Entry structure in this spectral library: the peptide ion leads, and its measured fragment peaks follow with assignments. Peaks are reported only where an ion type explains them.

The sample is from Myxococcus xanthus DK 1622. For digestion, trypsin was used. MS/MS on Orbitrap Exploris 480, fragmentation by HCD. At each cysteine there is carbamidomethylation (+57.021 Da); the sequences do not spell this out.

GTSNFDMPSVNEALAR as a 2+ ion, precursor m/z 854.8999
262.118|33 "internal-NF"
342.141|34 "b4-H2O"
343.129|13 "b4-NH3"
359.240|26 "y3"
360.153|22 "b4"
377.145|35 "internal-NFD"
430.278|40 "y4"
464.178|39 "internal-SNFD"
478.762|40 "y9++"
489.207|26 "b5-H2O"
490.197|36 "b5-NH3"
507.220|44 "b5"
544.281|12 "y10++"
559.323|22 "y5"
604.237|27 "b6-H2O"
605.219|56 "b6-NH3"
622.242|37 "b6"
673.361|79 "y6"
735.275|31 "b7-H2O"
736.267|52 "b7-NH3"
753.287|69 "b7"
772.431|27 "y7"
859.461|63 "y8"
939.495|16 "y9-NH3"
956.517|999 "y9"
1087.557|197 "y10"
1202.583|283 "y11"
1349.651|85 "y12"
Confidence: 0.99

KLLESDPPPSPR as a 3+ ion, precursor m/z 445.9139
255.145|76 "y2-NH3"
272.172|579 "y2"
277.159|356 "y5++"
325.685|244 "y6++"
355.267|36 "b3"
359.202|46 "y3"
438.246|78 "y4-H2O"
456.257|999 "y4"
484.310|55 "b4"
536.284|47 "y5-NH3"
553.310|524 "y5"
571.340|48 "b5"
604.325|142 "y11++"
650.360|150 "y6"
668.362|125 "b6-H2O"
669.351|46 "b6-NH3"
686.372|661 "b6"
783.424|130 "b7"
Confidence: 0.99